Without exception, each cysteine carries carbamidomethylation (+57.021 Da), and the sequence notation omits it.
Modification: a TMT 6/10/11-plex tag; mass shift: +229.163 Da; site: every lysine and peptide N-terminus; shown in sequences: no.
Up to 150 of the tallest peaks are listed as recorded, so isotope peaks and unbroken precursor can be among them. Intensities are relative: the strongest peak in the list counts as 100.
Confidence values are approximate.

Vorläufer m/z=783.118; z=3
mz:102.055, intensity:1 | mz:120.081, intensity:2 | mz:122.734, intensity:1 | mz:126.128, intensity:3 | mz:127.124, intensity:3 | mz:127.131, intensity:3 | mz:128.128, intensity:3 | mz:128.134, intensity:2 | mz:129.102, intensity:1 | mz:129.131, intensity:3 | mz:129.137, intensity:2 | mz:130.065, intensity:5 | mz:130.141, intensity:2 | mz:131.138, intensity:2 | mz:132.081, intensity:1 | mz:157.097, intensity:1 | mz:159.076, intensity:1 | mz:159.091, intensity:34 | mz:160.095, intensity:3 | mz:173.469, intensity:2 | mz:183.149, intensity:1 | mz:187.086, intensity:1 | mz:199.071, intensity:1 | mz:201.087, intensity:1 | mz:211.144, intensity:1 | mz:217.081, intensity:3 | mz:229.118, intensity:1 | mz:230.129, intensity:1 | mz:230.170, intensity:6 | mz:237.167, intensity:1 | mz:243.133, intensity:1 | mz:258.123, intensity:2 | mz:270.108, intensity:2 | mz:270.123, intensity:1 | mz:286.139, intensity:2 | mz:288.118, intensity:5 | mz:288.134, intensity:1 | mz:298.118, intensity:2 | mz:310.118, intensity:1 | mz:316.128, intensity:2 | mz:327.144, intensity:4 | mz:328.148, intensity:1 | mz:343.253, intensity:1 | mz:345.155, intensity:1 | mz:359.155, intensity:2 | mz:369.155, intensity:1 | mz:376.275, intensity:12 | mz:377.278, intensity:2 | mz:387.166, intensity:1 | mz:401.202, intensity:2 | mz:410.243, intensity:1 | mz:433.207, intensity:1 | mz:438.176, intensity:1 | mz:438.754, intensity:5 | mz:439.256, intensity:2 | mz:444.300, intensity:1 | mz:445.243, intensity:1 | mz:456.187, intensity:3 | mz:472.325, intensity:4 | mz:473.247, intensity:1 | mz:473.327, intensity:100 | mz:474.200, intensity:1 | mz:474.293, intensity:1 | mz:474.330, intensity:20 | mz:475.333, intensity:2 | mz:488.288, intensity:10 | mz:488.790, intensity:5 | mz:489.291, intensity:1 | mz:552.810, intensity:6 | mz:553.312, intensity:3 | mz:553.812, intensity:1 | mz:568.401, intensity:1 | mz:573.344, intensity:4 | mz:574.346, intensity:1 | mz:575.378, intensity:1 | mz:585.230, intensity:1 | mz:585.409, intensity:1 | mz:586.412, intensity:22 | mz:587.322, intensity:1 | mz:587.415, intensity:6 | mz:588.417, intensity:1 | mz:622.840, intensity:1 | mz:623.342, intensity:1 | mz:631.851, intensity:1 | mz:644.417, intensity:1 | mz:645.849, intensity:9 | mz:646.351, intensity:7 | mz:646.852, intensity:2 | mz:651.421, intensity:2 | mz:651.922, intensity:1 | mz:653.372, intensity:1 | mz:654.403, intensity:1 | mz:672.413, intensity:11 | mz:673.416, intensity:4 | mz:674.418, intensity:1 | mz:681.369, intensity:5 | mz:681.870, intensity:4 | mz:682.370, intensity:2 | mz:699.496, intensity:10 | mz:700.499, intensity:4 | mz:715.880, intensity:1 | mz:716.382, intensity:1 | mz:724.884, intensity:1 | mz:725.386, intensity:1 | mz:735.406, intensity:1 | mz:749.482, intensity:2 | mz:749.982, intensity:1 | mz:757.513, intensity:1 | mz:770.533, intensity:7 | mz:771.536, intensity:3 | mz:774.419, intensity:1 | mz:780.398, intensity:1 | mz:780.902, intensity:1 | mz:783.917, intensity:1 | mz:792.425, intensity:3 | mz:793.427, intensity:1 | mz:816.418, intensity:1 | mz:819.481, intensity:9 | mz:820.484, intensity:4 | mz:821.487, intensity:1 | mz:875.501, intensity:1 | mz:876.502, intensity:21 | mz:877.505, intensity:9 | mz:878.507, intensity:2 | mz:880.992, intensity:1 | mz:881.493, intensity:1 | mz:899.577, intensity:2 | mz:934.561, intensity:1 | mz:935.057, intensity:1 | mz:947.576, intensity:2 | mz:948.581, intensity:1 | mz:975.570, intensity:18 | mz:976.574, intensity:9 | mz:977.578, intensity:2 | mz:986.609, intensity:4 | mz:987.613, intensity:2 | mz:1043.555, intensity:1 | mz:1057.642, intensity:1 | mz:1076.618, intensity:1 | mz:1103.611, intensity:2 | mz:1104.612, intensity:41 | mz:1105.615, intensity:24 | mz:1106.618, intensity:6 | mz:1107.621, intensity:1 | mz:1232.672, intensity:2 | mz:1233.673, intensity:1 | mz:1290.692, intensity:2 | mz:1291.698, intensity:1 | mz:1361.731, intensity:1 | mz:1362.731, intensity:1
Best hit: LTEVFGVEWASEAIIPK
Estimated confidence: very likely, 90%
Close rivals: none
Formula: C105[13C]8H177N21[15N]2O30 | Matched intensity: 80% | Cleavages seen: 16 of 16 | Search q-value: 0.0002 | Protein: Phosphatase PP2A regulatory subunit A/Splicing factor 3B subunit 1-like HEAT repeat domain-containing protein (CTHT_0026380, G0S6I9) | Protein positions: 456-472 | Taxon: Chaetomium thermophilum | Measured neutral mass: 2346.332 Da
Assignments: 102.055: imm E, 120.081: imm F, 126.128: reporter ion, 127.124: reporter ion, 127.131: reporter ion, 128.128: reporter ion, 128.134: reporter ion, 129.102: internal-GV-CO, 129.131: reporter ion, 129.137: reporter ion, 130.141: reporter ion, 131.138: reporter ion, 157.097: internal-GV, 159.076: internal-AS, 159.091: imm W, 160.095: imm W iso1, 183.149: internal-IP-CO, 199.071: internal-SE-H2O, 201.087: internal-EA, 211.144: internal-IP, 217.081: internal-SE, 229.118: internal-EV, 230.129: internal-WA-CO, 230.170: whole tag, 237.167: y2^2, 258.123: internal-WA, 270.108: internal-ASE-H2O, 286.139: internal-GVE, 288.118: internal-ASE, 288.134: internal-EW-CO, 298.118: internal-EW-H2O, 316.128: internal-EW, 327.144: internal-WAS-H2O, 328.148: internal-WAS-H2O iso1, 343.253: b1, 345.155: internal-WAS, 359.155: internal-ASEA, 369.155: internal-EWA-H2O, 376.275: y1, 377.278: y1 iso1, 387.166: internal-EWA, 401.202: internal-SEAI, 433.207: internal-EVFG, 444.300: b2, 473.327: y2, 474.200: internal-EWAS, 474.330: y2 iso1, 475.333: y2 iso2, 568.401: y3-H2O, 573.344: b3, 574.346: b3 iso1, 586.412: y3, 587.415: y3 iso1, 588.417: y3 iso2, 644.417: a4, 654.403: b4-H2O, 672.413: b4, 673.416: b4 iso1, 674.418: b4 iso2, 699.496: y4, 700.499: y4 iso1, 770.533: y5, 771.536: y5 iso1, 819.481: b5, 820.484: b5 iso1, 821.487: b5 iso2, 876.502: b6, 877.505: b6 iso1, 878.507: b6 iso2, 899.577: y6, 947.576: a7, 948.581: a7 iso1, 975.570: b7, 976.574: b7 iso1, 977.578: b7 iso2, 986.609: y7, 987.613: y7 iso1, 1057.642: y8, 1076.618: a8, 1104.612: b8, 1105.615: b8 iso1, 1106.618: b8 iso2, 1107.621: b8 iso3, 1290.692: b9, 1291.698: b9 iso1, 1361.731: b10, 1362.731: b10 iso1

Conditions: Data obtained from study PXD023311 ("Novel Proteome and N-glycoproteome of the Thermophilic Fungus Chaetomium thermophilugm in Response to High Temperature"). Species: Thermochaetoides thermophila. Sample conditions: strain: CGMCC 3.17990; material: mycelium; medium: CCM medium; time: 3 days growth; temperature: 30, 50 and 55 °C mixed in one TMT set; fraction: 10. For digestion, trypsin was used. Fragmentation by HCD; spectra measured on Q Exactive Plus.